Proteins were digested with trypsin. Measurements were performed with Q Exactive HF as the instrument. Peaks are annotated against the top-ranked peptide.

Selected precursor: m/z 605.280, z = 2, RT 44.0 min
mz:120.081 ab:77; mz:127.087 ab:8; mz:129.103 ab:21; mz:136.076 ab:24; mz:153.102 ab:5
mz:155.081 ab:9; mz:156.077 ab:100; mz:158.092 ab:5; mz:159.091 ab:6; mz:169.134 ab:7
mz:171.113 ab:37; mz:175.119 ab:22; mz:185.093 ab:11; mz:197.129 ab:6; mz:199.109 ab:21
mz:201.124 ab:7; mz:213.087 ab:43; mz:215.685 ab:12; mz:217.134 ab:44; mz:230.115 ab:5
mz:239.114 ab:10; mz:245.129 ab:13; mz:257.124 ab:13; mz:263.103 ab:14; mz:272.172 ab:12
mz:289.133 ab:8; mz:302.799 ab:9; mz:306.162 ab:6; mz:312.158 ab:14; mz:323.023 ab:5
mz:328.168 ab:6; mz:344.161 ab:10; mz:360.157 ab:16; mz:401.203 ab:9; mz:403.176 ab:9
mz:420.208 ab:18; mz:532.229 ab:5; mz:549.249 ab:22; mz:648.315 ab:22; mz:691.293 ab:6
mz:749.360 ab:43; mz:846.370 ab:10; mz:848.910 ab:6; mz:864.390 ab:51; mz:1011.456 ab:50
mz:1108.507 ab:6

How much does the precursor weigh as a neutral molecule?
1208.545 Da, i.e. (m/z − 1.00728) × 2.

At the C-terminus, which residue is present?
Arginine (R).

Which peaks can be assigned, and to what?
120.08 is F immonium; 864.39 is y7; 1011.46 is y8; 217.13 is internal PF-CO; 749.36 is y6; 171.11 is a2; 648.32 is y5; 549.25 is y4; 175.12 is y1; 199.11 is b2; 420.21 is y3; 360.16 is internal PFD; 263.10 is internal FD; 245.13 is internal PF; 846.37 is y7-H2O; 403.18 is y3-NH3; 289.13 is y2-NH3; 201.12 is internal TV; 306.16 is y2; 328.17 is b3-H2O; 1108.51 is y9; 158.09 is y1-NH3

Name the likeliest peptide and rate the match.
TPFDTVENMR (confidence 99%)

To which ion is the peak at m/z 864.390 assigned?
m/z 864.390: y7, the last 7 residues (DTVENMR), charge 1+.